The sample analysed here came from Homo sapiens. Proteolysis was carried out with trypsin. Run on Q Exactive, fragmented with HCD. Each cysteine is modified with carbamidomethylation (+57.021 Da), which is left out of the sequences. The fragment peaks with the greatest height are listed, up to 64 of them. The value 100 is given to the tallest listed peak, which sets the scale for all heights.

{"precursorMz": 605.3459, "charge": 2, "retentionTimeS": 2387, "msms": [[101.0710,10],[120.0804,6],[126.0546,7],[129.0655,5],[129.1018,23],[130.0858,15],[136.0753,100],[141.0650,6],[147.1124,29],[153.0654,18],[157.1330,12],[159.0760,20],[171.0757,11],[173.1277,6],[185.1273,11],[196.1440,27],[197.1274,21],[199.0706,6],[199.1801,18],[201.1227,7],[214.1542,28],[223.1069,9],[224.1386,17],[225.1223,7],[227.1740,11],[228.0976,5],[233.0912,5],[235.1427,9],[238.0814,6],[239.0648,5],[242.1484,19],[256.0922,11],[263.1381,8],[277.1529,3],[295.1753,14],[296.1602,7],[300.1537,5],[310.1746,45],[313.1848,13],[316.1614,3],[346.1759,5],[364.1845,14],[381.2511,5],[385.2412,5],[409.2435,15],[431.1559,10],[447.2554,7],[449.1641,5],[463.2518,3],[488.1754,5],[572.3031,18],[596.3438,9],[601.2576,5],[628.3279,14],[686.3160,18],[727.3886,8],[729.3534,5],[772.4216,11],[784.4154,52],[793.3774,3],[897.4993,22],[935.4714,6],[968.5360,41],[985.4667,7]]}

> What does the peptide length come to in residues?
11 residues long.

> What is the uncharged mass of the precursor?
The m/z less the proton mass (1.00728), all multiplied by 2, is 1208.677 Da.

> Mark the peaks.
y1 +R(+10) at 185.1273, y3 +VT at 385.2412, y5 +NE at 628.3279, y6 +V at 727.3886, y7 +G at 784.4154, y8 +I at 897.4993, y9 +A at 968.5360, b2 +QL at 242.1484, b3 +A at 313.1848, b2-H2O at 224.1386, b2-NH3 at 225.1223, b3-H2O at 295.1753, b3-NH3 at 296.1602, b4-NH3 at 409.2435, a1 at 101.0710, a2 at 214.1542, precursor-H2O^2 at 596.3438

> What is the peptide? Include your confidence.
QLAIGVNEVTR(+10)
Confidence in the match: secure, 99%

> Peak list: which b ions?
b2 and b3.

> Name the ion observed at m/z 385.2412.
m/z 385.2412 corresponds to y3, i.e. the last 3 residues (VTR), charge 1+.

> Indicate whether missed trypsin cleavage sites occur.
None.

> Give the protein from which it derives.
Ribonuclease P protein subunit p38 (RPP38, P78345), residues 112 to 122.